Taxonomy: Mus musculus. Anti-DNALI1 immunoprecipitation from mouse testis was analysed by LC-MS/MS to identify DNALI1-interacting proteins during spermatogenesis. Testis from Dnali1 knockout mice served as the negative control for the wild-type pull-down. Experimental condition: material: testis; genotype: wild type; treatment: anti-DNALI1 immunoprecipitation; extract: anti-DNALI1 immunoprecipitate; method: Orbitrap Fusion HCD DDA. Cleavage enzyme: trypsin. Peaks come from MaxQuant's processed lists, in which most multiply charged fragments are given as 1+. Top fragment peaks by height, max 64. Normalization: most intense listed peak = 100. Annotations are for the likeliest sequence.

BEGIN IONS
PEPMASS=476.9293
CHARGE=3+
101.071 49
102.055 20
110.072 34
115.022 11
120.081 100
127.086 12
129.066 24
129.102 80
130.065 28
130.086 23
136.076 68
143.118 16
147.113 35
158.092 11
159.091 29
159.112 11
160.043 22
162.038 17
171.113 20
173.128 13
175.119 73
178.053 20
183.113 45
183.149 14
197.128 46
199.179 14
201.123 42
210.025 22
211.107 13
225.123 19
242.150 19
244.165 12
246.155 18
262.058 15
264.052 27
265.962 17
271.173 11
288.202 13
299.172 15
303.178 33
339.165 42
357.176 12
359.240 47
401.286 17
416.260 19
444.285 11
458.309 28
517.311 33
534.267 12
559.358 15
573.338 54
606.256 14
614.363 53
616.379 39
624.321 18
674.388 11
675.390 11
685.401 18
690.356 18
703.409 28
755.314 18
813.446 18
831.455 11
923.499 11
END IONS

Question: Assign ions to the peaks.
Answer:
* 101.07 = immonium Q
* 102.06 = a1
* 158.09 = y1-NH3
* 175.12 = y1
* 201.12 = a2
* 211.11 = b2-H2O
* 246.16 = y2
* 271.17 = y5-H2O²⁺
* 339.17 = b3-H2O
* 357.18 = b3
* 359.24 = y3
* 458.31 = y4
* 559.36 = y5
* 616.38 = y6
* 685.40 = y7-H2O
* 703.41 = y7
* 813.45 = y8-H2O
* 831.46 = y8

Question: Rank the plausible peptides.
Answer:
#1 EVQLQQSGTVLAR: 0.99